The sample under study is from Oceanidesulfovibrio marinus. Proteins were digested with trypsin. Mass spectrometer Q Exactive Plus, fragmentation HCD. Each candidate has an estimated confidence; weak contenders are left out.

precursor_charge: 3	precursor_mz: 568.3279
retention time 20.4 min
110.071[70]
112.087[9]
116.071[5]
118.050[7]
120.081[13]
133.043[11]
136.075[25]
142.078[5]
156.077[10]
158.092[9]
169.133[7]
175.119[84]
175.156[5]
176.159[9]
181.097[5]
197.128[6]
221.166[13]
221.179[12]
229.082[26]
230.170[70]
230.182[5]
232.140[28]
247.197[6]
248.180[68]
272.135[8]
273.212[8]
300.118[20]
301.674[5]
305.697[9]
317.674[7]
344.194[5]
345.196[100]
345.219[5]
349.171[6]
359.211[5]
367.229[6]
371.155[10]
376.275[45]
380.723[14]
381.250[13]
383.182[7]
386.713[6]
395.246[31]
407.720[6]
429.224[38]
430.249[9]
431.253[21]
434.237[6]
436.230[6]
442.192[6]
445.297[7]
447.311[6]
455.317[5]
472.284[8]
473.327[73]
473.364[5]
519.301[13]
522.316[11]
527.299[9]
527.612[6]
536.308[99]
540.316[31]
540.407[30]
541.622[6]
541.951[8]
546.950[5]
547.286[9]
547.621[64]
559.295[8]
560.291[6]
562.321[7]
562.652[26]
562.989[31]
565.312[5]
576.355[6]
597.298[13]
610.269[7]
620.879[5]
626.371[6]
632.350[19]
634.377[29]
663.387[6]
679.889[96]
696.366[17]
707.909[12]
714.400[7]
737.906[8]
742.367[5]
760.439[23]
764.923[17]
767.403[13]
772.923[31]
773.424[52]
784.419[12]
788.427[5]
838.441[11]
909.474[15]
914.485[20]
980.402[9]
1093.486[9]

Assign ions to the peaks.
y1 +R: 175.119
y3 +FN: 436.230
y5 +PV: 632.350
y8 +PGQ: 914.485
y10^2 +SK(tmt): 679.889
b1 +(tmt)-D: 345.196
b3^2 +SK(tmt): 395.246
b5^2 +PG: 472.284
b6^2 +Q: 536.308
b8^2 +PV: 634.377
b9^2 +F: 707.909
b10^2 +N: 764.923
y1-NH3: 158.092
y2-NH3: 272.135
p-H2O^3: 562.321
p-NH3^3: 562.652
internal PVF: 344.194
R-NH3 immonium: 112.087
F immonium: 120.081
whole tag: 230.170
p-NH3^3 isotope: 562.989

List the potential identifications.
* (tmt)-DSK(tmt)PGQPVFNR (confidence 0.98)

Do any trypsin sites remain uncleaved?
No.

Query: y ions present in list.
y1, y3, y5, y8 and y10.

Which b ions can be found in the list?
b1, b3, b5, b6, b8, b9 and b10.

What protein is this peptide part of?
Glutamine--tRNA ligase (glnS, A0ABX6NML9), residues 537 to 547.